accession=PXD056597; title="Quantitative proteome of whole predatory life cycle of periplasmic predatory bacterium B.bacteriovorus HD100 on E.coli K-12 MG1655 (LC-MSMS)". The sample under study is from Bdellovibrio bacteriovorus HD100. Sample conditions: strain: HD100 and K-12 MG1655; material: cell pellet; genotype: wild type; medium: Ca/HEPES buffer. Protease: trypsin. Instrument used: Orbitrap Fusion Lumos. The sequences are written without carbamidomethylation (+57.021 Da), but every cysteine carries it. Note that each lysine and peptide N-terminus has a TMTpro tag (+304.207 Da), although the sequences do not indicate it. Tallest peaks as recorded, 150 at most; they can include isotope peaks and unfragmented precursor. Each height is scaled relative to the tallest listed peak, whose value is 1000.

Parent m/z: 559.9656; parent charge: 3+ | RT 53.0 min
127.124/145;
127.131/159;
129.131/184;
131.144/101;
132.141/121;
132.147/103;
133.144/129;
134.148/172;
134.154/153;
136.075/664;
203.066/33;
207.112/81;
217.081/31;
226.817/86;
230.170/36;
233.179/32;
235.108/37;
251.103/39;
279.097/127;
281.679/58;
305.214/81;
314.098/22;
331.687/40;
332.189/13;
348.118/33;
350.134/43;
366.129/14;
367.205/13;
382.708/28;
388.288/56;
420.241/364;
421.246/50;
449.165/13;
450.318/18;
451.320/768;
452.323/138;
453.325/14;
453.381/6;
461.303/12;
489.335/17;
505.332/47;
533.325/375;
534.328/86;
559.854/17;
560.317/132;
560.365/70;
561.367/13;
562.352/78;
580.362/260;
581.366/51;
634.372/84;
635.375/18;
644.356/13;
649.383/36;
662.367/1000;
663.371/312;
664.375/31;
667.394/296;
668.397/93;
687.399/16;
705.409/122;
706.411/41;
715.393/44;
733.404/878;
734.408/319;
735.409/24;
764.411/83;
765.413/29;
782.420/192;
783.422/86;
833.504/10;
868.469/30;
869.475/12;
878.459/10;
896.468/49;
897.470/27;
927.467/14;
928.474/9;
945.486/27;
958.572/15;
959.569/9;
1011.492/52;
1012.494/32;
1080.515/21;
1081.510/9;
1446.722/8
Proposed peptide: DIEAYDSEK
Certainty: 99%
Modified residues: only the fixed ones; Precursor error: -0.3 ppm; Protein: Protease (Bd1077, Q6MNZ5); Taxon: Bdellovibrio bacteriovorus; Precursor neutral mass: 1676.875 Da; Order not shown by the fragments: none
Fragment assignments: 127.124 -> reporter; 127.131 -> reporter; 129.131 -> reporter; 131.144 -> reporter; 132.141 -> reporter; 132.147 -> reporter; 133.144 -> reporter; 134.148 -> reporter; 134.154 -> reporter; 136.075 -> Imm-Y; 203.066 -> DS internal; 207.112 -> AY-CO internal; 217.081 -> SE internal; 235.108 -> AY internal; 251.103 -> YD-CO internal; 279.097 -> YD internal; 281.679 -> y2-H2O²⁺; 305.214 -> tag ion; 348.118 -> YDS-H2O internal; 350.134 -> AYD internal; 366.129 -> YDS internal; 382.708 -> y4-H2O²⁺; 420.241 -> b1; 421.246 -> b1 13C; 451.320 -> y1; 452.323 -> y1 13C; 453.325 -> y1 13C2; 505.332 -> a2; 533.325 -> b2; 534.328 -> b2 13C; 562.352 -> y2-H2O; 580.362 -> y2; 581.366 -> y2 13C; 634.372 -> a3; 635.375 -> a3 13C; 644.356 -> b3-H2O; 649.383 -> y3-H2O; 662.367 -> b3; 663.371 -> b3 13C; 664.375 -> b3 13C2; 667.394 -> y3; 668.397 -> y3 13C; 705.409 -> a4; 706.411 -> a4 13C; 715.393 -> b4-H2O; 733.404 -> b4; 734.408 -> b4 13C; 735.409 -> b4 13C2; 764.411 -> y4-H2O; 765.413 -> y4-H2O 13C; 782.420 -> y4; 783.422 -> y4 13C; 868.469 -> a5; 869.475 -> a5 13C; 878.459 -> b5-H2O; 896.468 -> b5; 897.470 -> b5 13C; 927.467 -> y5-H2O; 928.474 -> y5-H2O 13C; 945.486 -> y5; 1011.492 -> b6; 1012.494 -> b6 13C; 1080.515 -> b7-H2O; 1081.510 -> b7-H2O 13C